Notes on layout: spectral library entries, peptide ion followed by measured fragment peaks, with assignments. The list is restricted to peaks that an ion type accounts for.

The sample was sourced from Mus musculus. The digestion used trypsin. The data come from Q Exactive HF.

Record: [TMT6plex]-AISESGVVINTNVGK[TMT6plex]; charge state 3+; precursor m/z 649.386
102.056	14	immonium E
216.098	14	internal-NT
230.171	100	tag ion
301.208	14	b1+
376.276	71	y1+
414.292	16	b2+
433.298	81	y2+
501.325	7	b3+
532.367	24	y3+
629.386	9	y4-NH3+
630.369	14	b4+
646.411	15	y4+
717.401	14	b5+
756.411	11	b6-H2O+
774.421	90	b6+
844.478	9	y6-NH3+
845.494	24	a7+
861.504	11	y6+
873.491	64	b7+
972.560	24	b8+
Certainty: almost certain

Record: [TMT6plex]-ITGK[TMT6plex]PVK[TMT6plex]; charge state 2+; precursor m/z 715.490
230.171	100	tag ion
315.260	13	a1+
343.255	16	b1+
376.276	23	y1+
429.795	2	b4++
444.303	6	b2+
475.345	2	y2+
493.844	3	y5++
501.325	4	b3+
516.335	5	internal-TGK[TMT6plex]
527.858	2	b6++
544.367	7	y6++
572.398	37	y3+
830.589	12	a4+
858.583	19	b4+
986.680	5	y5+
1026.711	3	a6+
1054.707	4	b6+
1087.727	13	y6+
Certainty: almost certain

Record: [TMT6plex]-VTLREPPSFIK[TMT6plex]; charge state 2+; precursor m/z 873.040
120.081	6	immonium F
230.171	100	tag ion
301.244	12	a1+
329.239	17	b1+
376.276	41	y1+
429.213	4	internal-PPSF
430.287	14	b2+
489.360	9	y2+
542.298	4	internal-PPSFI
543.371	8	b3+
636.431	5	y3+
682.446	15	b4-NH3+
699.473	20	b4+
723.460	4	y4+
800.521	21	a5+
811.490	20	b5-NH3+
820.516	10	y5+
828.517	17	b5+
864.034	5	precursor-H2O++
864.531	20	precursor-NH3++
899.557	3	y6-H2O+
908.544	3	b6-NH3+
917.569	34	y6+
1028.601	7	y7-H2O+
1046.611	3	y7+
1341.808	11	a10+
1369.803	4	b10+
1416.844	3	y10+
Certainty: almost certain

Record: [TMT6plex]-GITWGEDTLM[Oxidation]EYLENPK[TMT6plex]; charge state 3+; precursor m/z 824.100
102.056	7	immonium E
136.076	7	immonium Y
159.092	7	immonium W
187.072	7	internal-GE
197.129	7	internal-IT-H2O
215.139	4	internal-IT
230.171	58	tag ion
287.192	11	b1+
302.099	5	internal-GED
372.282	11	a2+
376.276	39	y1+
400.276	19	b2+
473.329	100	y2+
483.313	4	b3-H2O+
501.324	28	b3+
569.362	3	y3-H2O+
570.345	4	y3-NH3+
587.373	19	y3+
659.411	8	a4+
669.394	4	b4-H2O+
687.404	19	b4+
698.405	6	y4-H2O+
716.416	19	y4+
744.427	17	b5+
829.500	18	y5+
845.475	5	a6+
873.469	16	b6+
988.496	44	b7+
992.567	4	y6+
1061.551	5	a8+
1071.533	8	b8-H2O+
1089.545	17	b8+
1202.627	5	b9+
Certainty: highly likely

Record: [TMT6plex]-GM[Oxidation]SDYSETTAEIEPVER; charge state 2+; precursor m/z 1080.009
102.056	5	immonium E
112.087	6	immonium R-NH3
158.093	8	y1-NH3+
169.134	16	internal-PV-CO
175.119	66	y1+
197.129	14	internal-PV
230.171	60	tag ion
259.197	10	a1+
287.136	11	y2-NH3+
287.192	27	b1+
304.162	7	y2+
326.171	10	internal-EPV
370.229	12	b2-CH4SO+
457.262	7	b3-CH4SO+
483.257	28	y4-NH3+
500.283	100	y4+
572.289	89	b4-CH4SO+
629.327	10	y5+
636.286	11	b4+
735.353	17	b5-CH4SO+
742.411	23	y6+
799.352	5	b5+
822.385	15	b6-CH4SO+
871.451	6	y7+
942.491	14	y8+
951.428	20	b7-CH4SO+
1043.540	13	y9+
1048.008	46	precursor-CH4SO++
1052.476	10	b8-CH4SO+
1144.587	15	y10+
1153.524	8	b9-CH4SO+
1224.560	8	b10-CH4SO+
1273.634	7	y11+
1353.603	20	b11-CH4SO+
1360.662	9	y12+
1523.726	25	y13+
1595.733	8	b13-CH4SO+
1638.751	8	y14+
1725.789	5	y15+
Certainty: almost certain